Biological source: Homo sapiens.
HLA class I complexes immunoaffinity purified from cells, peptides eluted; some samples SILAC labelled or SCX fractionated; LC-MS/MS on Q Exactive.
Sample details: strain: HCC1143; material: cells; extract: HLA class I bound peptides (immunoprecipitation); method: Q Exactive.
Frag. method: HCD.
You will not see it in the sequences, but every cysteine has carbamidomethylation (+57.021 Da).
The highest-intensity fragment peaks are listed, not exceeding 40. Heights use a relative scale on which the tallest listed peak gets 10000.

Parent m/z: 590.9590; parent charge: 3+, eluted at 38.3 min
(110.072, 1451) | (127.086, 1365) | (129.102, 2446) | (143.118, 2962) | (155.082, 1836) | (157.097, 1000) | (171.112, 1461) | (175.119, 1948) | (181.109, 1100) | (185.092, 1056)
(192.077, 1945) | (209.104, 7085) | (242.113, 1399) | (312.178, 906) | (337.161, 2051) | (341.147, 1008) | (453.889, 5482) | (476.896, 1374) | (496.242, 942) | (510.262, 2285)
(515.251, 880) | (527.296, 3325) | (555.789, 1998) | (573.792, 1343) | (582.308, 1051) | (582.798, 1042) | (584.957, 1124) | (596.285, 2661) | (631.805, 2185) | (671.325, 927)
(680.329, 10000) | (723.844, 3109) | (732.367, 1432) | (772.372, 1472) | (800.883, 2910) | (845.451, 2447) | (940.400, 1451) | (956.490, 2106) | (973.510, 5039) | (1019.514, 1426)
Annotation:
110.07  H immonium
127.09  internal-GP-CO
143.12  a2
155.08  internal-GP
157.10  internal-PS-CO
171.11  b2
175.12  y1
185.09  internal-PS
242.11  internal-GPS
312.18  y2
341.15  internal-PAGD
510.26  y10++
515.25  y16+++
584.96  precursor-H2O+++
596.29  y12++
631.81  y13++
671.33  y14-H2O++
680.33  y14++
723.84  y15++
772.37  y16++
800.88  y17++
1019.51  y10
Top hit: GLGPSPAGDGPSGSGKHHR (99%)
Modified residues: none | Monoisotopic mass: 1769.8557 Da | Intensity explained: 51% | From protein: Bcl2-associated agonist of cell death (BAD, Q92934) | Position in protein: 21-39 | Protein's organism: Homo sapiens | Precursor neutral mass: 1769.855 Da | Order not fixed by the main ion series: G1-L2, G8-D9, G10-H17